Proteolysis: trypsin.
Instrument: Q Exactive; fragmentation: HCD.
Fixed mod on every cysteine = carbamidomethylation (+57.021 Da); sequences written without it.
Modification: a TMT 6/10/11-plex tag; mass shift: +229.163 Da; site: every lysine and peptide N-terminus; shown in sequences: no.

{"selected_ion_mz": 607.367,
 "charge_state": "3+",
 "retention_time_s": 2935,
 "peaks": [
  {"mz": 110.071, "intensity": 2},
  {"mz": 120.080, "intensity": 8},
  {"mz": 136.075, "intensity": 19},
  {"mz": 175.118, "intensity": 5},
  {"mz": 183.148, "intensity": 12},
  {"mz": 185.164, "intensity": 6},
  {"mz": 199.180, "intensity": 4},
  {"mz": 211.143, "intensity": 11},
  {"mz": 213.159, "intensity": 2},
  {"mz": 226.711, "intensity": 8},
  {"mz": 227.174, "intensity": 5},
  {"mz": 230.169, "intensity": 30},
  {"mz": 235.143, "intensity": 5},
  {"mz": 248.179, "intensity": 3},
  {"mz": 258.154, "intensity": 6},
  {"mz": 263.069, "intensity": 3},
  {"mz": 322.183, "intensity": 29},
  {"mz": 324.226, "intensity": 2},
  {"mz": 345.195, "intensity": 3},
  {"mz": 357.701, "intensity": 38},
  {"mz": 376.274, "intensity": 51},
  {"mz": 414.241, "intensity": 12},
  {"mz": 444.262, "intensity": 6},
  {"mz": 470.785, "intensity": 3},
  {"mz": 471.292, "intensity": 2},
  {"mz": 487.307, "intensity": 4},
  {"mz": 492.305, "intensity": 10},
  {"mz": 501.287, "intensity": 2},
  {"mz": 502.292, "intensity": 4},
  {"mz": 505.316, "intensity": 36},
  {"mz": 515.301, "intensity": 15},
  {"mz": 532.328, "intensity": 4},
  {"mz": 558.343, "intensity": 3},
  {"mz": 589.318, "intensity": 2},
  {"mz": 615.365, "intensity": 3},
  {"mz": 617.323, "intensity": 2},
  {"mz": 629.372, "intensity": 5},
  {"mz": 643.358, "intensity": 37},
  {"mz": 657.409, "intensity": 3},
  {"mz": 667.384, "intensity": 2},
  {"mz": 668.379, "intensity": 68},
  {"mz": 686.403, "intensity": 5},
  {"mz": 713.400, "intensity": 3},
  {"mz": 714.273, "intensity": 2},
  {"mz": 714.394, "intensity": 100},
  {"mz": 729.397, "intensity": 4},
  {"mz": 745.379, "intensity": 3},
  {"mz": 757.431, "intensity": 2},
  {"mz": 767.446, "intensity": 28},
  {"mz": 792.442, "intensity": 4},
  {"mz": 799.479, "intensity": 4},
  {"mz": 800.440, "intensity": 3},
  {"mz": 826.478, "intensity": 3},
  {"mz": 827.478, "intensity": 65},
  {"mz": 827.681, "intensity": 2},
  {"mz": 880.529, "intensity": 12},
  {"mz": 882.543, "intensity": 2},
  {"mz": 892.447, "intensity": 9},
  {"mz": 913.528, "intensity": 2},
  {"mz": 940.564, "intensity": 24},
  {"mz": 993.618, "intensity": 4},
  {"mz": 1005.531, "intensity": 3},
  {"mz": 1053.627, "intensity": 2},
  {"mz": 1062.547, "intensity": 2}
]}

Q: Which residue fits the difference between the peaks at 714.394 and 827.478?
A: The distance between the peaks is 113.084, which fits the residue mass of leucine or isoleucine (L/I), 113.084.

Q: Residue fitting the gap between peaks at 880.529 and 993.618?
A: The residue matching the gap of 113.089 is leucine or isoleucine (L/I), residue mass 113.084.

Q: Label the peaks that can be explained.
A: y1 = 376.274; y2 = 505.316; y3 = 668.379; y4 = 767.446; y5 = 880.529; y6 = 993.618; b1 = 345.195; b2 = 444.262; b3 = 515.301; b4 = 643.358; b5 = 714.394; b6 = 827.478; b7 = 940.564; a3 = 487.307; a4 = 615.365; a5 = 686.403; a6 = 799.479; int. LV-CO = 185.164; int. LL-CO = 199.180; int. LV = 213.159; int. LL = 227.174; immonium Y = 136.075; intact tag = 230.169

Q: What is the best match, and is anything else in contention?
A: DVAQALLLVYEK - 0.99

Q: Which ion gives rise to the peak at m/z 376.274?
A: m/z 376.274 is identified as y1, representing the last residue (K), charge 1+.

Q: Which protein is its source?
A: NAD(P)-binding Rossmann-fold superfamily protein (CRL1, O22809), residues 232 to 243; it is shared, with other genes numbering 3.

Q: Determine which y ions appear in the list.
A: y1, y2, y3, y4, y5 and y6.